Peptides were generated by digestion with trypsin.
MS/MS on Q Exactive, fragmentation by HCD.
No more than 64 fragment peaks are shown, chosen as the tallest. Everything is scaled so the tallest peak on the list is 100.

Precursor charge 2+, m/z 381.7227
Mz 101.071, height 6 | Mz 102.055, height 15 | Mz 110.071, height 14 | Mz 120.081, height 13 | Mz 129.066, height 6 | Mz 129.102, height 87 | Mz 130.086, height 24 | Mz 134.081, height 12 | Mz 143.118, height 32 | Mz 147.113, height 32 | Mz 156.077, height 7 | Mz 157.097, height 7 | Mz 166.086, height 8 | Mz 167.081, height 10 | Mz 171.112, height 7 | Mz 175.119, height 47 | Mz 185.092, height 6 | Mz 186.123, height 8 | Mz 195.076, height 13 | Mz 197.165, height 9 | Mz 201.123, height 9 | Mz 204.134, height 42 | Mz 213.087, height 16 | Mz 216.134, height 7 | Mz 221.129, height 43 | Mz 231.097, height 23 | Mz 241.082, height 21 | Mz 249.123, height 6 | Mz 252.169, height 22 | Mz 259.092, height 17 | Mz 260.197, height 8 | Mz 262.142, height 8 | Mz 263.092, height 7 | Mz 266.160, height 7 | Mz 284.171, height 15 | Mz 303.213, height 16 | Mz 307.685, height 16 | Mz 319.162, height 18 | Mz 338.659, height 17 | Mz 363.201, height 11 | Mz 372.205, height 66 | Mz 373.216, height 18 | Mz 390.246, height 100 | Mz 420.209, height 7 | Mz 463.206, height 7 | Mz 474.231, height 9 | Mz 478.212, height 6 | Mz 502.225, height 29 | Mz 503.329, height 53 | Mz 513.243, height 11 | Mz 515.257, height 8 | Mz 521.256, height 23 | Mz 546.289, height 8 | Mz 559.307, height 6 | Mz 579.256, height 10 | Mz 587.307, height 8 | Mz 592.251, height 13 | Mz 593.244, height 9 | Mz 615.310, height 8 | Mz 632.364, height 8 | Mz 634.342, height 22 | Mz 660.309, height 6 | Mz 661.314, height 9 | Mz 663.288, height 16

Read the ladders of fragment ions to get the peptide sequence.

Precursor m/z 381.7227 at 2+ works out to 761.431 Da neutral mass.

Reading the y ions from the C-terminus, with water plus a proton (19.018) as the start:
y1 147.113: +128.095 = K
y2 204.134: +57.021 = G
y3 319.162: +115.028 = D
y4 420.209: +101.047 = T
y5 521.256: +101.047 = T
y6 634.342: +113.086 = L/I
The last y ion falls 128.10 short of MH+, which corresponds to K

The matched sequence, KLTTDGK, has a theoretical mass of 761.428 Da. The steps do not tell L from I, so the letters chosen there are not shown by the ladders.

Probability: 99%
Assignments:
y1-H2O	129.102
y2	204.134
y1	147.113
y1-NH3	130.086
y5	521.256
y6	634.342
y3	319.162
y2-H2O	186.123
y4	420.209
b5	559.307